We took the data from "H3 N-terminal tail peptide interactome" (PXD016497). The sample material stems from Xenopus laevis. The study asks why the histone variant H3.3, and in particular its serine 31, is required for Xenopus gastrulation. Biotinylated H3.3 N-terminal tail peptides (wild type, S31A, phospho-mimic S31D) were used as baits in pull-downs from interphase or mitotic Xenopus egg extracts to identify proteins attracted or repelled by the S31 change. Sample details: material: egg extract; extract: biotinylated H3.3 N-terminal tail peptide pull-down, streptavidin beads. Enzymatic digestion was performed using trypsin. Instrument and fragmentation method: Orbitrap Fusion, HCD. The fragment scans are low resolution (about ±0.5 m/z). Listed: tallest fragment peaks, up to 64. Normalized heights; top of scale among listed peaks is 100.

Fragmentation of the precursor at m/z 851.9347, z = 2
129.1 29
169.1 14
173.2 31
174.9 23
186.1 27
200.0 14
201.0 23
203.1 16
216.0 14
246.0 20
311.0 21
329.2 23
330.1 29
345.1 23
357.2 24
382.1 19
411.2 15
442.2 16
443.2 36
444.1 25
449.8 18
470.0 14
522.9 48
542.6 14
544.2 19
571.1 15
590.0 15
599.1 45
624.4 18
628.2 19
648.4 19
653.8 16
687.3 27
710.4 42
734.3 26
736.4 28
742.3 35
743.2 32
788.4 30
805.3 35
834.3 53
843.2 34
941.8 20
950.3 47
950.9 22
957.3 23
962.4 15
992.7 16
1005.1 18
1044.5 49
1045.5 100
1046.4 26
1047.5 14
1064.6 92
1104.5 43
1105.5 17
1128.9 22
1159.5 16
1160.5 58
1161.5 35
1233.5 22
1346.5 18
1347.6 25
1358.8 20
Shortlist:
1. SIRLEFSQGGGPQGGGR, probability 0.99
Calculated monoisotopic mass: 1701.8547 Da
Mass error: +0.1 ppm
Share of listed intensity explained: 28%
Neutral mass: 1701.855 Da
Order taken from the database: S1-I2, S7-Q8, P12-G15
Peaks accounted for:
173.2  a2+
174.9  y1+
201.0  b2+
329.2  a3+
357.2  b3+
442.2  a4+
470.0  b4+ or y11-H2O++
571.1  y6+
599.1  b5+
628.2  y7+
736.4  b15++
742.3  y9+
805.3  a7+
843.2  parent-H2O++
957.3  y11+
1104.5  y12+
1105.5  y12+ M+1
1233.5  y13+
1346.5  y14+